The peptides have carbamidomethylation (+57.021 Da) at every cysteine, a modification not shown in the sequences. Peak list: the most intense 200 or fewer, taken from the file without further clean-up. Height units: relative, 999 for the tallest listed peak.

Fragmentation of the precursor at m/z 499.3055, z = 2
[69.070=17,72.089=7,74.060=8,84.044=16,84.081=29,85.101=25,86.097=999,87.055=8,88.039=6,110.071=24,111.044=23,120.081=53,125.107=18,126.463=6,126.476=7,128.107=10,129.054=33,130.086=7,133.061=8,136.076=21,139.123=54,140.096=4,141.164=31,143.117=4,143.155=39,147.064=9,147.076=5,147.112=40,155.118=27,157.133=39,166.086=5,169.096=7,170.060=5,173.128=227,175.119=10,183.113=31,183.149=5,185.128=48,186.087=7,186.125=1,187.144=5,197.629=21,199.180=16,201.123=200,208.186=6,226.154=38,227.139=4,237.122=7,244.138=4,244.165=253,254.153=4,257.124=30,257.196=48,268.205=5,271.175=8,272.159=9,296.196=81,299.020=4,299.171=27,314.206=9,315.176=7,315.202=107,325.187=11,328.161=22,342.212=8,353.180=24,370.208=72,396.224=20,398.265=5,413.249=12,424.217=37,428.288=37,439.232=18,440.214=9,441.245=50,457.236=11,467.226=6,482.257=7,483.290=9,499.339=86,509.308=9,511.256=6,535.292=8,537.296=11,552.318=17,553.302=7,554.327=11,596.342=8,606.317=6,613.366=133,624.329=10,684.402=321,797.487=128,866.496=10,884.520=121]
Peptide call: LSIANALAPK 0.99
Modifications: none; Monoisotopic mass: 996.5968 Da; Error: -0.3 ppm; Share of listed intensity explained: 75%; Bonds covered: 8 of 9; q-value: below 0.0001; Protein match: Signal recognition particle subunit SRP68 (SMACR_03780, A0A8S8ZIS4); Species: Sordaria macrospora
Peak labels:
84.081	imm. K-NH3
86.097	imm. L/I
87.055	imm. N
130.086	y1-NH3
147.112	y1
157.133	int. IA-CO
169.096	int. AP
173.128	a2
183.113	b2-H2O
185.128	int. IA
186.087	int. AN
201.123	b2
226.154	y2-H2O
227.139	y2-NH3
244.165	y2
257.124	int. ANA
272.159	int. SIA
296.196	b3-H2O
299.171	int. IAN
314.206	b3
315.202	y3
370.208	int. IANA
428.288	y4
482.257	b5-NH3
552.318	b6-H2O
553.302	b6-NH3
596.342	y6-NH3
613.366	y6
684.402	y7
797.487	y8
884.520	y9

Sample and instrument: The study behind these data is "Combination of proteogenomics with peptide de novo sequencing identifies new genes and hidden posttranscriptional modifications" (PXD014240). Species: Sordaria macrospora. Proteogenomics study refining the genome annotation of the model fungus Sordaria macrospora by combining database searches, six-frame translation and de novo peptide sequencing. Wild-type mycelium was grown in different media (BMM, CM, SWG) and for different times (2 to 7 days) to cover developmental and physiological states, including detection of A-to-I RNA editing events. Experimental condition: strain: R19027 (wild type); genotype: wild type; genome: PRJNA391581; material: mycelium; time: 7 days; medium: BMM liquid medium; method: trypsin digestion, pH 8. Proteins were proteolysed with trypsin.